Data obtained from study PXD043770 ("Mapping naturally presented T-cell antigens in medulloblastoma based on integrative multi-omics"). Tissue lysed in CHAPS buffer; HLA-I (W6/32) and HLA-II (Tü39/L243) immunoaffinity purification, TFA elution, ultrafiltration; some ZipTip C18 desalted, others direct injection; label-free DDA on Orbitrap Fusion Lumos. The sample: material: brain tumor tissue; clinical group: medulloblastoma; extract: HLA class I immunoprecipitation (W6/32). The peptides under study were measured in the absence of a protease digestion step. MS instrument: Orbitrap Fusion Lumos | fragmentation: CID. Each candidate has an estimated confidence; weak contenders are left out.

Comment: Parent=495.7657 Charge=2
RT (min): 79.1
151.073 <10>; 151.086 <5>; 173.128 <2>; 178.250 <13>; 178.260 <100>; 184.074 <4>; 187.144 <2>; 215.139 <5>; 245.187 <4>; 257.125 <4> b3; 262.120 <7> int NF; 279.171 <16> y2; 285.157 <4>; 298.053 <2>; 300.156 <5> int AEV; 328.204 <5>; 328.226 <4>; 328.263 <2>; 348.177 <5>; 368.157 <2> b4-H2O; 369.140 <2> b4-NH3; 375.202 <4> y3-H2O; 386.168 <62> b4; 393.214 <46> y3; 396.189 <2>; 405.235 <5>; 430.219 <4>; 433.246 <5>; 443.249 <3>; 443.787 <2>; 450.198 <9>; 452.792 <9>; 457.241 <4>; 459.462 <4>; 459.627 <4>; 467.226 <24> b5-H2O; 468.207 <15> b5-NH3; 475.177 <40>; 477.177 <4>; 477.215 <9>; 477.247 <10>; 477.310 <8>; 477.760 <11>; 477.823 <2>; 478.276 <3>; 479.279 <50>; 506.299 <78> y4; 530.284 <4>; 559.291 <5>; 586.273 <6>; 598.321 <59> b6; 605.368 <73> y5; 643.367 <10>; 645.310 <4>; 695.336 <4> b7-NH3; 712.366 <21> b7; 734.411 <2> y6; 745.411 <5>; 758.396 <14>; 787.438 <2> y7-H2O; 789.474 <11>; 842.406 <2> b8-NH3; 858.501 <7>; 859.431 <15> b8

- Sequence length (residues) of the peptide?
  Residues: 9.

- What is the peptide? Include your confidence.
    GQAEVLNFL, probability 99%

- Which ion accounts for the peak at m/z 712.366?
  Identity of m/z 712.366: b7 - the first 7 residues (GQAEVLN), charge 1+.

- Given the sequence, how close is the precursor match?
  Against the calculated m/z of 495.7664, the error is -1.4 ppm.

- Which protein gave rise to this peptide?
  AP-4 complex subunit beta-1 (AP4B1, Q9Y6B7), residues 214 to 222.

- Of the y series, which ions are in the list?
  y2, y3, y4, y5 and y6.